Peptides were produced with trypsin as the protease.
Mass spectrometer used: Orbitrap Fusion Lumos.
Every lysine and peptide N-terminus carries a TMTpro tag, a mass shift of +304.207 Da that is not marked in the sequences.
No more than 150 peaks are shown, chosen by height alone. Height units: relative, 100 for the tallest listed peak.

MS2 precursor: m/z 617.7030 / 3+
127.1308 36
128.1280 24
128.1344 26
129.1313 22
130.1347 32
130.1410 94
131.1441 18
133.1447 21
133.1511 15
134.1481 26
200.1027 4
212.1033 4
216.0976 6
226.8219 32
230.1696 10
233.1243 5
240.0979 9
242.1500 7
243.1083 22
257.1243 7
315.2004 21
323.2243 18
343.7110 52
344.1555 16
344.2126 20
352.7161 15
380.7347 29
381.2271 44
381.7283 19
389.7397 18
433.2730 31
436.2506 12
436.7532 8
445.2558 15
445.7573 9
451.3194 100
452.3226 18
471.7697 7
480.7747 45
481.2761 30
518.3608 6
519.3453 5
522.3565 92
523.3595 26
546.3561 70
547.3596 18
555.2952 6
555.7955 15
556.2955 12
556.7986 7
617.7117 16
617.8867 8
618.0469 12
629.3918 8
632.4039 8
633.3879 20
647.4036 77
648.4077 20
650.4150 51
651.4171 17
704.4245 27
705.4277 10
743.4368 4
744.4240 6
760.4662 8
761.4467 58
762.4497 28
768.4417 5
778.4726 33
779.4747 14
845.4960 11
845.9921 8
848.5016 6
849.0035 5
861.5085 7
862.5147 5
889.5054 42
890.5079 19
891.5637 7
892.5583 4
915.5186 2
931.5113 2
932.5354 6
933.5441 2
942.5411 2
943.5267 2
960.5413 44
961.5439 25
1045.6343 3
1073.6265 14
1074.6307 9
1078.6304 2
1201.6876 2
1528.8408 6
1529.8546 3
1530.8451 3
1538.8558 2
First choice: GALTGGQALQQAK
Assignment confidence: high, 99%
Also possible: none
Explained intensity: 73%
Cleavages seen: 11 of 12
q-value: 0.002
Termini: one end was not made by the enzyme
Labelled peaks: tag reporter 127.13; tag reporter 128.13; tag reporter 128.13; tag reporter 129.13; tag reporter 130.13; tag reporter 130.14; tag reporter 131.14; tag reporter 133.14; tag reporter 133.15; tag reporter 134.15; internal-QA 200.10; internal-TGG 216.10; internal-LQ 242.15; internal-GGQ 243.11; internal-QQ 257.12; internal-TGGQ 344.16; y4-NH3++ 381.23; y4-NH3++ M+1 381.73; y4++ 389.74; b2 433.27; y1 451.32; y1 M+1 452.32; a3 518.36; y2 522.36; y2 M+1 523.36; b3 546.36; b3 M+1 547.36; b4-H2O 629.39; y3-H2O 632.40; y3-NH3 633.39; b4 647.40; b4 M+1 648.41; y3 650.42; y3 M+1 651.42; b5 704.42; b5 M+1 705.43; b6-H2O 743.44; y4-H2O 760.47; b6 761.45; b6 M+1 762.45; y4 778.47; y4 M+1 779.47; a7 861.51; a7 M+1 862.51; b7 889.51; b7 M+1 890.51; y5 891.56; b8 960.54; b8 M+1 961.54; a9 1045.63; b9 1073.63; b9 M+1 1074.63; b10 1201.69